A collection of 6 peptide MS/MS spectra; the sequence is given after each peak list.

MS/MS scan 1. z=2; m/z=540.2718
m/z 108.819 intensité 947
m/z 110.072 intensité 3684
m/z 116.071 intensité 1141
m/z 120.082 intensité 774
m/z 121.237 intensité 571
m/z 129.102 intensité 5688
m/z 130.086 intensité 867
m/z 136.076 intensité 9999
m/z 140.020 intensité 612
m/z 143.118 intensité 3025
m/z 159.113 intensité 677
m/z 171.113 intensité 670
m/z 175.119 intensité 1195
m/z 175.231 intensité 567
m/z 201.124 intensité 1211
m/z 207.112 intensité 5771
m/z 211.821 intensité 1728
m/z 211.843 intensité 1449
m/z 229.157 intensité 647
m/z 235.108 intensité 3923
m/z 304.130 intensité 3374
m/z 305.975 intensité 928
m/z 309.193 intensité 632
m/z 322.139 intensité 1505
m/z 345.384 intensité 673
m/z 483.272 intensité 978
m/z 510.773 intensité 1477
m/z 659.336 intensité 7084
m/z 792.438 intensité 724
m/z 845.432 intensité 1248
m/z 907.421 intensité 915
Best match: YASVPSEQAK
Match probability: 90%
Modified residues: none
Elemental formula: C47H74N12O17
Theoretical neutral mass: 1078.5295 Da
Taxon: Bacillus subtilis
Order taken from the database: Y1-A2, P5-K10
Assigned peaks: 136.076 imm. Y, 659.336 y6, 207.112 a2, 129.102 y1-H2O, 235.108 b2, 304.130 b3-H2O, 322.139 b3, 845.432 y8, 201.124 y2-NH3, 130.086 y1-NH3

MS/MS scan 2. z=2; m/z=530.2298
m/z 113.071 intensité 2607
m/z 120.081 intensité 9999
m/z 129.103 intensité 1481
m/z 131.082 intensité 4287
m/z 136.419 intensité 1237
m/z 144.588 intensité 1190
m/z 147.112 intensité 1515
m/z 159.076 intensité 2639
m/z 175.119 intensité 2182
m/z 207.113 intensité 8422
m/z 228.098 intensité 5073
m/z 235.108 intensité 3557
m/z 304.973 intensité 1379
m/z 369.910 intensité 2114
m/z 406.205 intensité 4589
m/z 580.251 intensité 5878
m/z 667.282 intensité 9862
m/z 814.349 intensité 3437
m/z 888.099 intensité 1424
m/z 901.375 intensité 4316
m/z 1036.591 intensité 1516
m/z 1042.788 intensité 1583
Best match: ASSFSC[+71.0371]GSSR
Match probability: 90%
Assigned peaks: 120.081 imm. F, 667.282 y6, 207.113 int(SF-CO), 580.251 y5, 228.098 b3-H2O, 406.205 y4, 901.375 y8, 131.082 a2, 235.108 int(SF), 814.349 y7, 159.076 b2, 175.119 y1

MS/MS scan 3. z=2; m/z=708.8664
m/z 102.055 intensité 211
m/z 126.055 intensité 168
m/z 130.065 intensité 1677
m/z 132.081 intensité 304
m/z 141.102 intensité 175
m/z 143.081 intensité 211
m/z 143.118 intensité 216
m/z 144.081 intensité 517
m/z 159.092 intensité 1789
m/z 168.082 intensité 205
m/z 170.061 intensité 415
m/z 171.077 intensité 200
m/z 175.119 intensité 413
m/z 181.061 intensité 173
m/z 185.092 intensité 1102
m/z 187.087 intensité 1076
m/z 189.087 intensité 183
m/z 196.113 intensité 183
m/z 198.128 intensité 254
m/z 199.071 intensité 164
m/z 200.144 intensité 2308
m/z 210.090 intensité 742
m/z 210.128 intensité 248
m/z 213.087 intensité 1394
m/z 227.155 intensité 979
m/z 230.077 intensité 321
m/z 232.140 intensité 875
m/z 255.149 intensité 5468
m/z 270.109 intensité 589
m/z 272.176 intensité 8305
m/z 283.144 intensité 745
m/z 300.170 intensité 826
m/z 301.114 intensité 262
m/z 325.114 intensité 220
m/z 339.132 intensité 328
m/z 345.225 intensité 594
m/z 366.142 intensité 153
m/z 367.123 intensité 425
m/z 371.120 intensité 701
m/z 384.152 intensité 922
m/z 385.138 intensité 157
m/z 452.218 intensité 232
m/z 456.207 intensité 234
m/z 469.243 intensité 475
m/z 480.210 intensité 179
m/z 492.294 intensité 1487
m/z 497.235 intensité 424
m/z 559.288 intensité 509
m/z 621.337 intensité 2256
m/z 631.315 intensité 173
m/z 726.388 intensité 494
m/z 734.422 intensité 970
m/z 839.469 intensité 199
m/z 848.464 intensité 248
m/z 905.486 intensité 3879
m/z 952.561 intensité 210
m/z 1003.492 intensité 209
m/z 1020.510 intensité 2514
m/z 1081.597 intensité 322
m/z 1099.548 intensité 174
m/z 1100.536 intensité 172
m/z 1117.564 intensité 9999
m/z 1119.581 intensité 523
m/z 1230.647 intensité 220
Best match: WLPDGNIEFLGR
Match probability: 95%
Competing matches: WLPDGNIEFIGR (5%)
Modified residues: none
Elemental formula: C66H97N17O18
Theoretical neutral mass: 1415.7197 Da
Taxon: Bacillus subtilis
Order taken from the database: none
Assigned peaks under the best match: 1117.564 y10, 272.176 a2, 905.486 y8, 1020.510 y9, 621.337 y5, 159.092 imm. W, 492.294 y4, 213.087 int(PD), 185.092 int(PD-CO), 734.422 y6, 384.152 int(PDGN), 232.140 y2, 300.170 b2, 345.225 y3, 270.109 int(PDG), 559.288 y10++, 497.235 int(PDGNI), 175.119 y1, 848.464 y7, 1230.647 y11, 102.055 imm. E, 1003.492 y9-NH3, 1099.548 y10-H2O, 1100.536 y10-NH3

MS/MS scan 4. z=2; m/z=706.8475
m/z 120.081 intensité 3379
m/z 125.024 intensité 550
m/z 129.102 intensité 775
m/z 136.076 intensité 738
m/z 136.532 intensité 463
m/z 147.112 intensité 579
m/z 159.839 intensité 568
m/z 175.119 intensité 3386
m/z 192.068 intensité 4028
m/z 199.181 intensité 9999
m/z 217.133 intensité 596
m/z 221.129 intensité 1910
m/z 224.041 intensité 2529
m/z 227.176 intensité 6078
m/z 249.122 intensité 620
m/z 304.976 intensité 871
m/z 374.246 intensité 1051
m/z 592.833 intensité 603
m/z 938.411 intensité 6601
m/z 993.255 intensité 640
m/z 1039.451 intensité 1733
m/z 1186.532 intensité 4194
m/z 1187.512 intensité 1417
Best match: IIFTPFC[+71.0371]TEDR
Match probability: 90%
Taxon: Bacillus subtilis
Assigned peaks: 199.181 a2, 938.411 y7, 227.176 b2, 1186.532 y9, 175.119 y1, 120.081 imm. F, 221.129 int(FT-CO), 1039.451 y8, 374.246 b3, 249.122 int(FT)

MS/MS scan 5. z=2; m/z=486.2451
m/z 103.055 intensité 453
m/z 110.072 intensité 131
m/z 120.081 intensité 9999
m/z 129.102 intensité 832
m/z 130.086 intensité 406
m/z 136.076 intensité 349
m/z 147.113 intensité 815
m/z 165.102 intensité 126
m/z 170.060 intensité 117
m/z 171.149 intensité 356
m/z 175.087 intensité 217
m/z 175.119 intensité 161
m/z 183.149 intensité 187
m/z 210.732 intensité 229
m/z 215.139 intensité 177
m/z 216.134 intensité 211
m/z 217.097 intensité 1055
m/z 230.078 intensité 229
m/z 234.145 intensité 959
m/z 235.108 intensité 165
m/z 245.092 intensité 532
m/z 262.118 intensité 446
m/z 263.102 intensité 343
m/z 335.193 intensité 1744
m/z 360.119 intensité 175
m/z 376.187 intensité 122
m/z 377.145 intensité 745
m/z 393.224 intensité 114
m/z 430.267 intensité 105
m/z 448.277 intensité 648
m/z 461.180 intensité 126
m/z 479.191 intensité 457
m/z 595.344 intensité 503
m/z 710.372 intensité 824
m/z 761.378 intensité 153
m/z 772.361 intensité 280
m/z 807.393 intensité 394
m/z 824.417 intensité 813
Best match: FNDFITSK
Match probability: 99%
Modified residues: none
Elemental formula: C45H66N10O14
Theoretical neutral mass: 970.4760 Da
Taxon: Bacillus subtilis
Order taken from the database: none
Assigned peaks: 120.081 imm. F, 335.193 y3, 234.145 y2, 129.102 y1-H2O, 710.372 y6, 147.113 y1, 824.417 y7, 377.145 b3, 448.277 y4, 245.092 b2-NH3, 595.344 y5, 262.118 b2, 130.086 y1-NH3, 807.393 y7-NH3, 263.102 int(DF), 230.078 int(ND), 216.134 y2-H2O, 215.139 int(IT), 360.119 b3-NH3, 235.108 int(DF-CO), 376.187 int(DFI), 430.267 y4-H2O

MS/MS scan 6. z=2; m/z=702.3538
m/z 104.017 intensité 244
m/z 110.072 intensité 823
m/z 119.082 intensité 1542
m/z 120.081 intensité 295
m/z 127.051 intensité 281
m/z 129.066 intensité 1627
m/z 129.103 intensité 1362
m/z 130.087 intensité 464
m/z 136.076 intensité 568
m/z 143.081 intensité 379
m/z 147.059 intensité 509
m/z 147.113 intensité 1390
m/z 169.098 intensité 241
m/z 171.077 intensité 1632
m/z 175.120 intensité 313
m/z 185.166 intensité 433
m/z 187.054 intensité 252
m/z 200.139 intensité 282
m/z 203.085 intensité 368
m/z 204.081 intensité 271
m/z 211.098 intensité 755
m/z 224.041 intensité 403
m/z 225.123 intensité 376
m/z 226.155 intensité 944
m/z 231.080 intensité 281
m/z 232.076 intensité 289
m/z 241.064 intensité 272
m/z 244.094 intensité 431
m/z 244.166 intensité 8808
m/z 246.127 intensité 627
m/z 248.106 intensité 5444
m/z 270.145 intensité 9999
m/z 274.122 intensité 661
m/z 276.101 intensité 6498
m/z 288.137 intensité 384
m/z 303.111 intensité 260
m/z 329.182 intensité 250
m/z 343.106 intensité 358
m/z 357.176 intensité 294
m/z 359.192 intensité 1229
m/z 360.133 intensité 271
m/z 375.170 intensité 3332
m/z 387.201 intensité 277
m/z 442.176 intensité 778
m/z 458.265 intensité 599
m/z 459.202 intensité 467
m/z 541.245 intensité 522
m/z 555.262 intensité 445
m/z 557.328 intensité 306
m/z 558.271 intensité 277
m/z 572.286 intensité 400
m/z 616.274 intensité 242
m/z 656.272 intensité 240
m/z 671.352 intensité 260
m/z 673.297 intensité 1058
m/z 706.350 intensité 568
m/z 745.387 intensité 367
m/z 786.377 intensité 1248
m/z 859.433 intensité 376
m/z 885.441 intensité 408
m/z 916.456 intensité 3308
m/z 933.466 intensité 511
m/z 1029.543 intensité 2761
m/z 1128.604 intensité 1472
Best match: TC[+71.0371]VIGNGMVVDPK
Match probability: 90%
Taxon: Bacillus subtilis
Assigned peaks: 244.166 y2, 276.101 b2, 248.106 a2, 375.170 b3, 916.456 y9, 1029.543 y10, 1128.604 y11, 147.113 y1, 129.103 y1-H2O, 359.192 y3, 226.155 y2-H2O, 274.122 int(C[+71.0371]V), 246.127 int(C[+71.0371]V-CO), 458.265 y4, 130.087 y1-NH3, 288.137 int(GMV), 859.433 y8, 745.387 y7, 557.328 y5, 360.133 int(GNGM), 303.111 int(NGM)

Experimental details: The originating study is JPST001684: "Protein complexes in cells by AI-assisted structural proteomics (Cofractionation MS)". Taxon: Bacillus subtilis subsp. subtilis str. 168. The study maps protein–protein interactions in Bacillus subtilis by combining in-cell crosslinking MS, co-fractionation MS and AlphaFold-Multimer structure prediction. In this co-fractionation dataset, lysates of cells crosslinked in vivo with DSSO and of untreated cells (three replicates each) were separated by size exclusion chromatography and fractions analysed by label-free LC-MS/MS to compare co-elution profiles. Protease: trypsin. These spectra were measured on Q Exactive.